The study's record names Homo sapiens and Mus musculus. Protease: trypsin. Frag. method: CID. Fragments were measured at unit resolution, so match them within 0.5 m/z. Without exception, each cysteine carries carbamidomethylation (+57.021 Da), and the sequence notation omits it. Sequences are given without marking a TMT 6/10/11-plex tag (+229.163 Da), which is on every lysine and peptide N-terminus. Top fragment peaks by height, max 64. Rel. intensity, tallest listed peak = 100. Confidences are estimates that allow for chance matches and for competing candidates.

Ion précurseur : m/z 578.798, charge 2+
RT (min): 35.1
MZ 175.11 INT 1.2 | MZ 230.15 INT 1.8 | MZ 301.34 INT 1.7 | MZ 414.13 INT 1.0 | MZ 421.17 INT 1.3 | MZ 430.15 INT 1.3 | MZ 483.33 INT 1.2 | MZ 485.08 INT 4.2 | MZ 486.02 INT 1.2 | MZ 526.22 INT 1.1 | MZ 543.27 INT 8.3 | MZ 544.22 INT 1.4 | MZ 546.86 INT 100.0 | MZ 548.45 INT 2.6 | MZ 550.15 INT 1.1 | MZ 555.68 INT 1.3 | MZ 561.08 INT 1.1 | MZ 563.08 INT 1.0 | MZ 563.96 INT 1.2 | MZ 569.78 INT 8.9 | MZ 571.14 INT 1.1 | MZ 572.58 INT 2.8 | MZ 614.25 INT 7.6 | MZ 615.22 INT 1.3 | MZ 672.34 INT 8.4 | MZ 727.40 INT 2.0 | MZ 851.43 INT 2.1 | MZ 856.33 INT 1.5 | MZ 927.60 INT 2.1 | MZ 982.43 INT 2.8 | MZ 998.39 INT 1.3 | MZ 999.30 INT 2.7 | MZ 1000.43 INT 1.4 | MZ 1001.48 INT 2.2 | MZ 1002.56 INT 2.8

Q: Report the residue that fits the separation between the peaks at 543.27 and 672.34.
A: Subtraction gives 129.07, which matches the residue mass of glutamate (E) (129.04).

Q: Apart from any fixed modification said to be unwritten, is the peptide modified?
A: Yes. Reportable: oxidation on M6.

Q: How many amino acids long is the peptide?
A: It contains 7 residues.

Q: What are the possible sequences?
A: AIEEYM[Oxidation]R
ID confidence: 0.95
Could also be: none found

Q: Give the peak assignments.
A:
y1: 175.11
y3: 485.08
y4: 614.25
b3: 543.27
b4: 672.34
b6: 982.43
p-H2O^2+: 569.78
y3 isotope: 486.02
b3 isotope: 544.22
y4 isotope: 615.22